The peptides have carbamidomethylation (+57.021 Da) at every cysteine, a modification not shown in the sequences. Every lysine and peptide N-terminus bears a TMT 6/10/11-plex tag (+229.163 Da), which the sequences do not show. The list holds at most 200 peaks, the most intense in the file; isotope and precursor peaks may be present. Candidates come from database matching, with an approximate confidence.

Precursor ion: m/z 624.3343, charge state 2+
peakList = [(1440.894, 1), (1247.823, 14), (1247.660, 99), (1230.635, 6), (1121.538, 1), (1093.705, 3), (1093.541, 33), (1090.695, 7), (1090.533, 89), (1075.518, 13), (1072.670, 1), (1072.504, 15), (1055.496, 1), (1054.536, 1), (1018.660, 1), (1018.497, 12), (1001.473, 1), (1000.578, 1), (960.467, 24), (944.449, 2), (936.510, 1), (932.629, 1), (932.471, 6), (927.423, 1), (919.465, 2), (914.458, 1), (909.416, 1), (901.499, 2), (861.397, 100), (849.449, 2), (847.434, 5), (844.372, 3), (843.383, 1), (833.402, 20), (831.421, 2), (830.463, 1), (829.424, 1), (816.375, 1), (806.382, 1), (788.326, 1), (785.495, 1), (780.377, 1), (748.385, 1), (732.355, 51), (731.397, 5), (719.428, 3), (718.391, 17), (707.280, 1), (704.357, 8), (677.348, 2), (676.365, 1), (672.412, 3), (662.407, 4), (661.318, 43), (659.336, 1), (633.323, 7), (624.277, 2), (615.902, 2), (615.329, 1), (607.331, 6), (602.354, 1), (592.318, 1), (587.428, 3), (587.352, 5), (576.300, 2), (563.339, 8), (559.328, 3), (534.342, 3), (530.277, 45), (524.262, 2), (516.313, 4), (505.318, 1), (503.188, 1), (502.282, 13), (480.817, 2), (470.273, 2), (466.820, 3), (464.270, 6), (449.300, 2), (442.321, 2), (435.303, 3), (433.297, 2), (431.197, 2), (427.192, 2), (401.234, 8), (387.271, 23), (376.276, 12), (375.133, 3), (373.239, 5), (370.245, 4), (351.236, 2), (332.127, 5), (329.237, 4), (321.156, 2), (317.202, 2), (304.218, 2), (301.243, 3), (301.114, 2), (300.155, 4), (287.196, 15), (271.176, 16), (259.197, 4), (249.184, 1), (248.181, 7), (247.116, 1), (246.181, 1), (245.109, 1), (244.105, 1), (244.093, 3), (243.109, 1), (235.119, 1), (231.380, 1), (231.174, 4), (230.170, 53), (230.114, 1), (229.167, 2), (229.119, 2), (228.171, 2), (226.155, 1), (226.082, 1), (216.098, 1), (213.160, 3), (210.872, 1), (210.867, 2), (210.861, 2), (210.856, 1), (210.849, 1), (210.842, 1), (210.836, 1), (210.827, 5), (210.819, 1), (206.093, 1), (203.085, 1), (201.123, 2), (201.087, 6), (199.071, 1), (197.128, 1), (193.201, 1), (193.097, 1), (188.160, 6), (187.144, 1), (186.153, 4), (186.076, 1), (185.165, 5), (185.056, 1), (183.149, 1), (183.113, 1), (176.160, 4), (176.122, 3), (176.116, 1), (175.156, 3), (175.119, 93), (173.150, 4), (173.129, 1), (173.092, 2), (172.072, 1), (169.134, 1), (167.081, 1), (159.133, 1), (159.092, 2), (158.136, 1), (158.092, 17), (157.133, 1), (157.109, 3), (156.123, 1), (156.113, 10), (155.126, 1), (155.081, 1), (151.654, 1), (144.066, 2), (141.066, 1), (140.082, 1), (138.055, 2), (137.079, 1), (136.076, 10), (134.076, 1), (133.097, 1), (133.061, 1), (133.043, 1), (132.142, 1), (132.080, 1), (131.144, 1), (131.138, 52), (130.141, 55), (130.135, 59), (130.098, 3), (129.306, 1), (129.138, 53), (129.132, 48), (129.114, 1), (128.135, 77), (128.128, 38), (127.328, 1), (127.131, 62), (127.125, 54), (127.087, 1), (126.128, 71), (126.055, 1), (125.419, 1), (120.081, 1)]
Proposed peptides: {"GNEMAEVLR": "almost certain"}
Mods: only the fixed ones | Theoretical neutral mass: 1246.6543 Da | Precursor mass error: -0.2 ppm | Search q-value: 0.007 | Order not shown by the fragments: G1-N2
Peak identities: 861.40: b6, 1247.66: p, 175.12: y1, 128.14: reporter ion, 126.13: reporter ion, 127.13: reporter ion, 130.14: reporter ion, 130.14: reporter ion, 127.13: reporter ion, 230.17: cleaved tag, 129.14: reporter ion, 131.14: reporter ion, 732.36: b5, 129.13: reporter ion, 530.28: b3, 661.32: b4, 128.13: reporter ion, 960.47: b7, 387.27: y3, 833.40: a6, 158.09: y1-NH3, 718.39: y6, 271.18: y2-NH3, 502.28: a3, 401.23: b2, 704.36: a5, 633.32: a4, 201.09: int AE, 932.47: a7, 332.13: int EMA, 587.35: y5, 847.43: y7, 185.17: int VL-CO, 373.24: a2, 516.31: y4, 370.25: y3-NH3, 231.17: cleaved tag 13C, 300.16: int AEV, 259.20: a1, 244.09: int NE, 213.16: int VL, 176.12: y1 13C, 157.11: y1-H2O, 375.13: int NEM, 844.37: b6-NH3, 229.12: int EV, 431.20: int MAEV, 944.45: y8-NH3, 201.12: int EV-CO, 173.09: int AE-CO, 131.14: reporter ion, 615.33: p-H2O++, 829.42: y7-H2O, 203.09: int MA, 843.38: b6-H2O, 226.08: int NE-H2O, 132.14: reporter ion 13C, 216.10: int NE-CO, 129.11: immonium R

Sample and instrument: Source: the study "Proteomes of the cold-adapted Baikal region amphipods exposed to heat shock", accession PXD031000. The sample: organism: Eulimnogammarus cyaneus; material: whole body; mixed conditions: heat shock (24.6 °C, 24 h), control 6 °C before and after exposition, pooled reference. The proteins underwent trypsin digestion. The peptides were measured on Q Exactive. Processing: isotope clusters collapsed and converted to charge 1; other peaks left as measured.